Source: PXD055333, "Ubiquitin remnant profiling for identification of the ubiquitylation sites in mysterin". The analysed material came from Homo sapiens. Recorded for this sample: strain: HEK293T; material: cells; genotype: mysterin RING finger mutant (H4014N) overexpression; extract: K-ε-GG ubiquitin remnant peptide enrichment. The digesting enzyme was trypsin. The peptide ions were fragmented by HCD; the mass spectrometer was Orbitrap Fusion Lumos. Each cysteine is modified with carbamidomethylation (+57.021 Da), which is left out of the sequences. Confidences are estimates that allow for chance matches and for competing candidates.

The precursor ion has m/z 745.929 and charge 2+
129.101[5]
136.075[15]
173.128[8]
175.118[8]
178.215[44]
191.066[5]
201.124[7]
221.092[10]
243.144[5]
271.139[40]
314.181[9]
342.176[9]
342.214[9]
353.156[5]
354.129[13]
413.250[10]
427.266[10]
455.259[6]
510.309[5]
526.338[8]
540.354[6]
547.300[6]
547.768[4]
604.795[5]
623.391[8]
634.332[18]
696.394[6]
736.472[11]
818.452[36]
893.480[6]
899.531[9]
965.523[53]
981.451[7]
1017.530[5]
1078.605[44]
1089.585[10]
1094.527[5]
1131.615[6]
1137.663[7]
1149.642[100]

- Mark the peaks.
  175.118 = y1; 547.300 = y4; 634.332 = y5; 818.452 = y7; 965.523 = y8; 1078.605 = y9; 1149.642 = y10; 696.394 = y11^2; 342.214 = b2; 413.250 = b3; 526.338 = b4; 173.128 = internal IS-CO; 201.124 = internal IS; 314.181 = internal K(+114.04)A; 427.266 = internal K(+114.04)AL

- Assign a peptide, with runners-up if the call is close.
  VK(+114.04)ALFAISCLVR (confidence 0.99)

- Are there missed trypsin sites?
  Missed sites: 0.

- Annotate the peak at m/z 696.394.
  The identity of the m/z 696.394 peak is y11^2: the last 11 residues (KALFAISCLVR), charge 2+.